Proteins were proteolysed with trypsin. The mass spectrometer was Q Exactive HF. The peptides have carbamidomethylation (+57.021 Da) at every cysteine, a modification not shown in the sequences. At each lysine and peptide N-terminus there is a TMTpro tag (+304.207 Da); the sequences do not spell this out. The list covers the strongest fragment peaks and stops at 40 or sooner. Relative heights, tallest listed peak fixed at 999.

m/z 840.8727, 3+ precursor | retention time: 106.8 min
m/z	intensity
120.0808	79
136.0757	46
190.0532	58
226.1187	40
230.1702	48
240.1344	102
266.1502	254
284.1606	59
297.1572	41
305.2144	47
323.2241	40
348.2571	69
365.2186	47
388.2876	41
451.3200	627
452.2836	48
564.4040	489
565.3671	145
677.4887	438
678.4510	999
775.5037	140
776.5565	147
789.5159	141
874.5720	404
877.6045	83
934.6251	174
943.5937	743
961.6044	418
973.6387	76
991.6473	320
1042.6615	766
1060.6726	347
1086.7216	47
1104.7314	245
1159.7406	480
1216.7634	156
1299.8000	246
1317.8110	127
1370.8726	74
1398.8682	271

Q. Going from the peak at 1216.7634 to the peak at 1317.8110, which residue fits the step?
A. The gap equals 101.0476 and corresponds to threonine (T), which has a residue mass of 101.0477.

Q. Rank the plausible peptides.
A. FLLPVSVVGTVIGGTVLLK, probability 99%

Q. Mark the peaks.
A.
451.3200: y1
564.4040: y2
677.4887: y3
776.5565: y4
877.6045: y5
934.6251: y6
991.6473: y7
1104.7314: y8
452.2836: b1
565.3671: b2
678.4510: b3
775.5037: b4
874.5720: b5
961.6044: b6
1060.6726: b7
1159.7406: b8
1216.7634: b9
1317.8110: b10
973.6387: y7-H2O
1086.7216: y8-H2O
943.5937: b6-H2O
1042.6615: b7-H2O
1299.8000: b10-H2O
1398.8682: b11-H2O
266.1502: internal-PVS-H2O
284.1606: internal-PVS
120.0808: immonium F
305.2144: cleaved tag

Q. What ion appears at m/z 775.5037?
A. The peak at m/z 775.5037 is the ion b4, which here means the first 4 residues (FLLP), charge 1+.

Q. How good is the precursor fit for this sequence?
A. The theoretical value, m/z 840.8723, yields a relative error of +0.4 ppm.

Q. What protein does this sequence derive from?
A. Retinol dehydrogenase 13 (ENSRNOG00000062480, A0A8I6AG15), residues 4 to 22; number of other genes with the same peptide: 1.